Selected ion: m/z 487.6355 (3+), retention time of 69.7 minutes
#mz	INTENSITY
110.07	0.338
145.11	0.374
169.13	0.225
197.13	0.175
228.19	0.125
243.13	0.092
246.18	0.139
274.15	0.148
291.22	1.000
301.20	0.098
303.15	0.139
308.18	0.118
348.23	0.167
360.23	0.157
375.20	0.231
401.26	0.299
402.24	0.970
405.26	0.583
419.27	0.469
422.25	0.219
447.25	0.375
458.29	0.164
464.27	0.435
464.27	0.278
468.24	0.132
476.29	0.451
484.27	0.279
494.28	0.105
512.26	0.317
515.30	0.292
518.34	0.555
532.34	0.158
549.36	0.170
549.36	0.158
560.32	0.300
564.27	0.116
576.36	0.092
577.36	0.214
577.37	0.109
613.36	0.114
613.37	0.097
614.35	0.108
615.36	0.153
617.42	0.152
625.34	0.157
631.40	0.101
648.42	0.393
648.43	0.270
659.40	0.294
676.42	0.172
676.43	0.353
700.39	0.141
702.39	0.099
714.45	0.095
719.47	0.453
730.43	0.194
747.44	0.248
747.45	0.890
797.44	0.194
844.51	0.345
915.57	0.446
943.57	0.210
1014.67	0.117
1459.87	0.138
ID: [iTRAQ4plex]-YRIVAPVVQK[iTRAQ4plex]
Confidence: 0.99
Modified residues: an iTRAQ 4-plex tag on the N-terminus and an iTRAQ 4-plex tag on K10
Formula: C63[13C]6H117N17[15N]2O15
Matched intensity: 46%
Bond coverage: 9 of 9
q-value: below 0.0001
Source protein: Hopanoid biosynthesis protein HpnM (DN052_15240, A0A2W1KL00)
Organism: Acidithiobacillus ferrooxidans
Precursor neutral mass: 1459.885 Da
Order not shown by the fragments: none
Peak annotations: 291.22 [y1], 308.18 [b1], 401.26 [y2-H2O], 402.24 [y2-NH3], 419.27 [y2], 447.25 [b2-NH3], 464.27 [b2], 518.34 [y3], 549.36 [a3], 577.36 [b3], 617.42 [y4], 648.43 [a4], 659.40 [b4-NH3], 676.43 [b4], 714.45 [y5], 719.47 [a5], 730.43 [b5-NH3], 747.45 [b5], 844.51 [b6], 943.57 [b7]

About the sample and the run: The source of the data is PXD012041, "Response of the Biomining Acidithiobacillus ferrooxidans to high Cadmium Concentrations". Organism: Acidithiobacillus ferrooxidans ATCC 53993. Experimental condition: strain: ATCC 53993; material: cells; itraq mix: control (114), adapted to 100 mM CdSO4 (115), 60 min shock in 75 mM CdSO4 (116). Peptides were produced with trypsin as the protease. Instrument = TripleTOF 5600.